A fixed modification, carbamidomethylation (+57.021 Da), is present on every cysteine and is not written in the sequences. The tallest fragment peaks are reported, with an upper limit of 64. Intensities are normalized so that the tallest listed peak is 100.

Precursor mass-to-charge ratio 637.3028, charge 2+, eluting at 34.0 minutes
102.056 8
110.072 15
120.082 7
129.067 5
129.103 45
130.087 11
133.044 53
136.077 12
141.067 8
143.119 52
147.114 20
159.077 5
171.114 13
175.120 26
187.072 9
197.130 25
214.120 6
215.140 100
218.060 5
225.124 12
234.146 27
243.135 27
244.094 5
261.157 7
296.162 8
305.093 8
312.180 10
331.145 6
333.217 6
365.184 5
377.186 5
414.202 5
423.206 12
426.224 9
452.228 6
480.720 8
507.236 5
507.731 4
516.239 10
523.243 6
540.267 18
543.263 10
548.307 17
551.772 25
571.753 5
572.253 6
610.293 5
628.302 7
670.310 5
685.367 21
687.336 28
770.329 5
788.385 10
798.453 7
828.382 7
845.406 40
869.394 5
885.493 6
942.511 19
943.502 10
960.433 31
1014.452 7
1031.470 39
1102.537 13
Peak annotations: 215.14 (a2) | 845.41 (y7) | 1031.47 (y9) | 960.43 (y8) | 687.34 (y5) | 243.14 (b2) | 175.12 (y1) | 540.27 (y4) | 110.07 (Imm-H) | 225.12 (b2-H2O) | 423.21 (y7 2+) | 312.18 (y2) | 788.39 (y6) | 516.24 (y9 2+) | 187.07 (internal AD) | 426.22 (y3) | 102.06 (a1) | 296.16 (b3-H2O) | 480.72 (y8 2+) | 141.07 (internal GT-H2O) | 628.30 (precursor-H2O 2+) | 120.08 (Imm-F) | 828.38 (y7-NH3) | 1014.45 (y9-NH3) | 523.24 (y4-NH3) | 670.31 (y5-NH3) | 159.08 (internal GT) | 507.24 (y9-H2O 2+) | 414.20 (y7-H2O 2+) | 244.09 (internal ADG) | 507.73 (y9-NH3 2+)
Assignment: ELADGTFNNHR
Confidence: secure
Other contenders: -
Precursor error: +5.0 ppm; Bonds covered: 9 of 10; From protein: Hxt5p (HXT5, A0A1D8PSH1); Observed mass: 1272.591 Da; Residues the ladder does not order: E1-L2
Looks chimeric with: GLCGSIHSQVSK/2 at m/z 636.82, with 147.11 (y1) | 171.11 (b2) | 234.15 (y2) | 331.15 (b3) | 333.22 (y3) | 548.31 (y5) | 685.37 (y6) | 798.45 (y7) | 942.51 (y9) | 1102.54 (y10)

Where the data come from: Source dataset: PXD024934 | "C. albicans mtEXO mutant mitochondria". Material from Candida albicans was analysed. Sample conditions: material: isolated mitochondria; extract: FASP trypsin digest. enzyme=trypsin. Instrument: LTQ Orbitrap Elite, HCD.